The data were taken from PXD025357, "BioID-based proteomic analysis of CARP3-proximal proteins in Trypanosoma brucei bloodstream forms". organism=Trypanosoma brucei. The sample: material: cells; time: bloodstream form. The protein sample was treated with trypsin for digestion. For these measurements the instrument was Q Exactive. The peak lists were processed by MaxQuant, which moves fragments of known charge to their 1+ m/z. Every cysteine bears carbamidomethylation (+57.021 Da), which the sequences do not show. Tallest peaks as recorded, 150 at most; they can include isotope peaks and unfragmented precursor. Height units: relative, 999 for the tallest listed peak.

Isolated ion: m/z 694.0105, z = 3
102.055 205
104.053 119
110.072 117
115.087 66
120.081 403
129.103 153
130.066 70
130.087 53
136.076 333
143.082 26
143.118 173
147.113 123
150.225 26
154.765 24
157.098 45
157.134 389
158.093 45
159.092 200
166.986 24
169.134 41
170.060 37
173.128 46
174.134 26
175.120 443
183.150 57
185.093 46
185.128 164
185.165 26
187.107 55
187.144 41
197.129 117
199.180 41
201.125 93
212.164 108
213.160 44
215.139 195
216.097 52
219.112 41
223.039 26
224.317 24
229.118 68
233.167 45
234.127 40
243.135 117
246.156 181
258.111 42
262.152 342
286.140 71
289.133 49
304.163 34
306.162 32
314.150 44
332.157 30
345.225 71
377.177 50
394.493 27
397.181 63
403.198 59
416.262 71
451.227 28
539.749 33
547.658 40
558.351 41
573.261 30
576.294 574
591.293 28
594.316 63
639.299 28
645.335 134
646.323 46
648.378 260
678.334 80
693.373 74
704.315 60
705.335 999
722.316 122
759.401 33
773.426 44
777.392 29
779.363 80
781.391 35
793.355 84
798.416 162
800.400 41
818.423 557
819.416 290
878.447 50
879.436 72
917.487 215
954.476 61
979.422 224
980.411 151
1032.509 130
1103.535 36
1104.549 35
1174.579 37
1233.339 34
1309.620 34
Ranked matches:
1. ALPSFATSMAADVLECAVAR	99%
Formula: C89H146N24O29S2 | Calculated monoisotopic mass: 2079.0129 Da | Precursor error: -1.5 ppm | Cleavages seen: 12 of 19 | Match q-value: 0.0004 | Measured neutral mass: 2079.010 Da
Fragment ions: 175.120: y1, 246.156: y2, 345.225: y3, 416.262: y4, 576.294: y5, 705.335: y6, 818.423: y7, 917.487: y8, 1032.509: y9, 1103.535: y10, 1174.579: y11, 185.128: b2, 158.093: y1-NH3, 800.400: y7-H2O, 157.134: a2, 115.087: AA-CO internal, 143.082: AA internal, 157.098: PS-CO internal, 185.093: PS internal, 185.165: VL-CO internal, 213.160: VL internal, 215.139: LE-CO internal, 219.112: FA internal, 243.135: LE internal, 258.111: AAD internal, 286.140: ADV internal, 403.198: PSFA internal, 102.055: imm(E), 104.053: imm(M), 120.081: imm(F)